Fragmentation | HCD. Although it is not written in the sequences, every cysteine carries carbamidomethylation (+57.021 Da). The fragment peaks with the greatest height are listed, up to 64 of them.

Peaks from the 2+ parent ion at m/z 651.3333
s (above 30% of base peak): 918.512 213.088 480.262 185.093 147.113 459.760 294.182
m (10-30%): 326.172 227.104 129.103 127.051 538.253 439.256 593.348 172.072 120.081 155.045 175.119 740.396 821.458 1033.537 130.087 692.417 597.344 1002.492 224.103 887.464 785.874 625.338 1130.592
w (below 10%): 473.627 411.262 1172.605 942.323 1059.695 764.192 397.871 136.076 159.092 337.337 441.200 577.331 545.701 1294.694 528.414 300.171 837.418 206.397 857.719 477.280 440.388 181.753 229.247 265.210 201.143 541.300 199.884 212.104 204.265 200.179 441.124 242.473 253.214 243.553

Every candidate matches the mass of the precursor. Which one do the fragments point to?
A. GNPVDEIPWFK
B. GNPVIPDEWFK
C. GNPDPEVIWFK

C (GNPDPEVIWFK). b and y ions matched in the spectrum: 6 for A, 6 for B and 11 for C.

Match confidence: 99%
Explained peaks:
immonium F 120.081
y(1)-H2O 129.103
y(1)-NH3 130.087
y(1) 147.113
b(2)-NH3 155.045
immonium W 159.092
b(2) 172.072
PD-CO internal 185.093
NP internal 212.104
PD internal 213.088
PE internal 227.104
y(2) 294.182
IW internal 300.171
PEV internal 326.172
PEVI internal 439.256
DPEV internal 441.200
y(7)^2 459.760
y(3) 480.262
PDPEV internal 538.253
y(4) 593.348
PEVIW internal 625.338
y(5) 692.417
y(6) 821.458
y(7) 918.512
y(8) 1033.537
y(9) 1130.592